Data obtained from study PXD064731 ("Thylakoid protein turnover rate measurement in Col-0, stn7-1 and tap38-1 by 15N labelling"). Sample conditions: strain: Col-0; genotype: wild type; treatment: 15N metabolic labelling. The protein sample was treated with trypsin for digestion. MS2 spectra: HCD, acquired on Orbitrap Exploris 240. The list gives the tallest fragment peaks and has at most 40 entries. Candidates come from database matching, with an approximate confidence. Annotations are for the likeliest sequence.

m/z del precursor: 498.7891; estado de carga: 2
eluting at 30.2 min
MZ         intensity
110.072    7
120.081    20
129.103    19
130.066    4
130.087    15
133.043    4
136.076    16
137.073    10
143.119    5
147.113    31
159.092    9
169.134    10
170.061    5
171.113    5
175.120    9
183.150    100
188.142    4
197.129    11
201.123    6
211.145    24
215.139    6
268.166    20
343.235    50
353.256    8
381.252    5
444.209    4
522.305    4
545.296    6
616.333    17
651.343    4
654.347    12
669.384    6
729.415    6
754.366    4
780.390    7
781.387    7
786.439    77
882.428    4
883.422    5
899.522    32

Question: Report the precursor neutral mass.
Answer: Neutral mass = 2 × (m/z − 1.00728) = 995.564 Da.

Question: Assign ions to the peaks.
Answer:
| m/z | ion |
|---|---|
| 147.11 | y1 +K |
| 343.24 | y3 +PV |
| 545.30 | y5 +SD |
| 616.33 | y6 +A |
| 729.42 | y7 +L |
| 786.44 | y8 +G |
| 899.52 | y9 +L |
| 211.15 | b2 +PL |
| 268.17 | b3 +G |
| 381.25 | b4 +L |
| 654.35 | b7 +ASD |
| 129.10 | y1-H2O |
| 130.09 | y1-NH3 |
| 183.15 | a2 |
| 353.26 | a4 |
| 143.12 | int(LG-CO) |
| 169.13 | int(PV-CO) |
| 171.11 | int(LG) |
| 197.13 | int(PV) |

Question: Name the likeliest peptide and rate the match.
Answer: PLGLASDPVK, 99%

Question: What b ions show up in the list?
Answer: b2, b3, b4 and b7.

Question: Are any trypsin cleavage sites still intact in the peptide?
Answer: Zero missed sites.

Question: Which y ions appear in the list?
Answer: y1, y3, y5, y6, y7, y8 and y9.

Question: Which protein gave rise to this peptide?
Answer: Chlorophyll a-b binding protein CP29.2, chloroplastic (LHCB4.2, Q9XF88), residues 222 to 231.